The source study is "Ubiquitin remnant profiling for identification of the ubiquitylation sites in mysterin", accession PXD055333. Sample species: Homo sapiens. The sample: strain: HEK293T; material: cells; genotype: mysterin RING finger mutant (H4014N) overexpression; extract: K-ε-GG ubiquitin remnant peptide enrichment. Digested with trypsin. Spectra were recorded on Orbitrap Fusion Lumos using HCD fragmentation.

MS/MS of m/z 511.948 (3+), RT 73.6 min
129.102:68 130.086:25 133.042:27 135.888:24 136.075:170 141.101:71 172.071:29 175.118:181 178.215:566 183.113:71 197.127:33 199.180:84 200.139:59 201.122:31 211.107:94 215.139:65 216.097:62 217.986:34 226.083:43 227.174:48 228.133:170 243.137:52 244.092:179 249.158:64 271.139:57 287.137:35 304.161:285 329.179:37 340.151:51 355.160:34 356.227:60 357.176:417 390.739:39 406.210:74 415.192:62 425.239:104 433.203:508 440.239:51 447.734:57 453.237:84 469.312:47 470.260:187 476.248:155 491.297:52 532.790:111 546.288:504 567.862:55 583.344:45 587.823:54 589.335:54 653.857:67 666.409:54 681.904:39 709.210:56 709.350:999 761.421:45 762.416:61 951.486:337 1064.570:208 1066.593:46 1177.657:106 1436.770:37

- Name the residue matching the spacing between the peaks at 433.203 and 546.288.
  The gap comes to 113.085. The residue that fits is leucine or isoleucine (L/I), residue mass 113.084.

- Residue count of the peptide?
  Number of residues: 11.

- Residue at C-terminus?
  R, that is, arginine.

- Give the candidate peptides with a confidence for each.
  INELLK(gg)YIEER
Assignment confidence: high

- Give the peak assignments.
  {"imm Y": 136.075, "y1": 175.118, "internal LL-CO": 199.180, "a2": 200.139, "b2-NH3": 211.107, "internal NE-CO": 216.097, "internal NE-H2O": 226.083, "internal LL": 227.174, "b2": 228.133, "internal NE": 244.092, "y2-NH3": 287.137, "y2": 304.161, "a3": 329.179, "b3-NH3": 340.151, "internal LK(gg)": 356.227, "b3": 357.176, "internal K(gg)Y": 406.210, "y3-H2O": 415.192, "y3": 433.203, "b4-NH3": 453.237, "internal LLK(gg)": 469.312, "b4": 470.260, "y6++": 476.248, "y7++": 532.790, "y4": 546.288, "b5": 583.344, "y8++": 589.335, "y9++": 653.857, "y5": 709.350, "y6": 951.486, "y7": 1064.570, "y8": 1177.657}

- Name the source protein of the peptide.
  Structural maintenance of chromosomes protein 3 (SMC3, Q9UQE7), residues 189 to 199.

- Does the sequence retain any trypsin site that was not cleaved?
  Missed sites: 0.

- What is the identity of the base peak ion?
  m/z 709.350 corresponds to y5, i.e. the last 5 residues (YIEER), charge 1+.

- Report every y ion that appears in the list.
  y1, y2, y3, y4, y5, y6, y7, y8 and y9.